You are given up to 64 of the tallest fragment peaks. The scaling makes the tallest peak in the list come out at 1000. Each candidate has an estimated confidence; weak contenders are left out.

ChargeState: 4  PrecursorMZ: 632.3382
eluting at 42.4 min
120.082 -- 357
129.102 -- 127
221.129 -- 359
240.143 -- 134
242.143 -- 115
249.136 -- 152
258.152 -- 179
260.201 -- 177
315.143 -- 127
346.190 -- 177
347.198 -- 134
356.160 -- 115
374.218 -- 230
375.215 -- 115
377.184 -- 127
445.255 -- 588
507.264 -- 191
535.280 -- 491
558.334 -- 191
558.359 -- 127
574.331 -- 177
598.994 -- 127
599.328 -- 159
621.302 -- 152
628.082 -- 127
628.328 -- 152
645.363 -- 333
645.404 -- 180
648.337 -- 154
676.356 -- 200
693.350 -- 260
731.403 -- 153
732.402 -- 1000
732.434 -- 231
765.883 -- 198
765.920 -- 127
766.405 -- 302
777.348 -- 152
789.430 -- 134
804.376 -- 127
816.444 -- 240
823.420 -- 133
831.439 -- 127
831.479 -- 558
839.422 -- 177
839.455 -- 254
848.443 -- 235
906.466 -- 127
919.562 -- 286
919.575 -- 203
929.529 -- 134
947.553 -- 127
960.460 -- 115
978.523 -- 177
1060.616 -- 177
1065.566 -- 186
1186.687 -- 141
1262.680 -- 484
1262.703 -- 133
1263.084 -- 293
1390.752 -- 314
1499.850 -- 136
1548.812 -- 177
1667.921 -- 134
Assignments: 346.190 is y3 +NGR, 445.255 is y4 +V, 558.334 is y5 +L, 645.363 is y6 +S, 732.402 is y7 +S, 831.479 is y8 +V, 978.523 is y9 +F, 1065.566 is y10 +S, 535.280 is b5, 374.218 is b7²⁺ +LV, 947.553 is b9 +SI, 1060.616 is b10 +L, 574.331 is b11²⁺ +S, 1390.752 is b14 +GGE, 731.403 is b15²⁺ +A, 1548.812 is b16 +S, 848.443 is b17²⁺ +F, 598.994 is b18³⁺ +V, 816.444 is b8-H2O, 929.529 is b9-H2O, 1186.687 is b12-H2O, 766.405 is b16-NH3²⁺, 839.455 is b17-H2O²⁺, 628.082 is p-NH3⁴⁺, 120.082 is immonium F, 599.328 is b18³⁺ isotope, 628.328 is p-NH3⁴⁺ isotope
Peptide candidates:
1. RPSGHLVSILSGGEASFVSSLVNGR, probability 0.99
Modified residues: none
Elemental formula: C109H180N34O35
Calculated monoisotopic mass: 2525.3350 Da
Protein match: Regenerating islet-derived protein 3-alpha (Reg3a, O09037)
Organism: Mus musculus
Order not shown by the fragments: R1-H5, L6-V7, S8-I9, G12-E14, N23-R25

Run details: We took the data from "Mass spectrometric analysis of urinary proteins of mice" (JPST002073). Sample source (organism): Mus musculus. Recorded for this sample: material: urine. Enzymatic digestion was performed using trypsin. Measurements were performed with TripleTOF 5600 as the instrument.